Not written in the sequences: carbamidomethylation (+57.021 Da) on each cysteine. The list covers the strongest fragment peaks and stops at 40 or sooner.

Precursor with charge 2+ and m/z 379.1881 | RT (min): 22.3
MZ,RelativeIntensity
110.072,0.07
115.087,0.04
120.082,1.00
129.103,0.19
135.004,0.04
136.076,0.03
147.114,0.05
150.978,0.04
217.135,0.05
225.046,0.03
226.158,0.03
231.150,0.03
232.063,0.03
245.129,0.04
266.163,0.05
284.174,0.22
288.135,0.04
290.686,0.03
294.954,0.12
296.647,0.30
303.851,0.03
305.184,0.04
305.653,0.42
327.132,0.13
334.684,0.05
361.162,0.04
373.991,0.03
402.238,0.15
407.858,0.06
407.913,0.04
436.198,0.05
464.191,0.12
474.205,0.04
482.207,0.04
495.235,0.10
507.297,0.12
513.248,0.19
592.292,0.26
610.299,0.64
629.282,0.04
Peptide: FPNDHK
Match probability: 80%
Measured neutral mass: 756.362 Da
Marked peaks: 120.082 [immonium F] | 610.299 [y5] | 305.653 [y5 2+] | 296.647 [y5-H2O 2+] | 592.292 [y5-H2O] | 284.174 [y2] | 513.248 [y4] | 129.103 [y1-H2O] | 327.132 [internal-PND] | 464.191 [internal-PNDH] | 495.235 [y4-H2O] | 110.072 [immonium H] | 217.135 [a2] | 266.163 [y2-H2O] | 147.114 [y1] | 245.129 [b2] | 474.205 [b4]

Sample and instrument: Sample: Homo sapiens. Enzymatic digestion was performed using trypsin. Fragmentation was carried out by HCD.